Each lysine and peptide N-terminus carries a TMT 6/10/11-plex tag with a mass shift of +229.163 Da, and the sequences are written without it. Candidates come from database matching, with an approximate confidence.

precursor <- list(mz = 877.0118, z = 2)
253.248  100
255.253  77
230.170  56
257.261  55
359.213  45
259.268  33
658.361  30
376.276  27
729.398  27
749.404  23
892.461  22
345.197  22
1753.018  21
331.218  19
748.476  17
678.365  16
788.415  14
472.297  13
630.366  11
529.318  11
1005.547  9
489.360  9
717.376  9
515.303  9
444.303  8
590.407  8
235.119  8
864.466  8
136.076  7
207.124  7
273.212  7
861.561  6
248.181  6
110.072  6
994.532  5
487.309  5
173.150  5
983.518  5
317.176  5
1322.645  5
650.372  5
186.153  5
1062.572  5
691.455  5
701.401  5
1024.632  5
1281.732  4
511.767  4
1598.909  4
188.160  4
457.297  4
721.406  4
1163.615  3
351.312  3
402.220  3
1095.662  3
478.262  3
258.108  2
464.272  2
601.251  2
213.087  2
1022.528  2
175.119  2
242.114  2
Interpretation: EIGEAYLGTTIK
Chance of being right: 0.99
Alternative assignments: none close
PTMs: only the fixed ones; Error: +0.9 ppm; Matched intensity: 45%; Bonds covered: 11 of 11; Species: Pisum sativum
Annotation: cleaved tag 230.170, b1 359.213, b4 658.361, y1 376.276, b5 729.398, b6 892.461, parent 1753.018, a1 331.218, y5 748.476, b2 472.297, a4 630.366, b3 529.318, b7 1005.547, y2 489.360, a2 444.303, y3 590.407, a6 864.466, imm(Y) 136.076, y6 861.561, b8 1062.572, y4 691.455, a5 701.401, y7 1024.632, y10 1281.732, b9 1163.615, y8 1095.662, internal-GEA 258.108

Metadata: Biological source: Lathyrus oleraceus subsp. oleraceus. Sample conditions: material: seed protein isolate. Peptides were generated by digestion with trypsin. For these measurements the instrument was Q Exactive.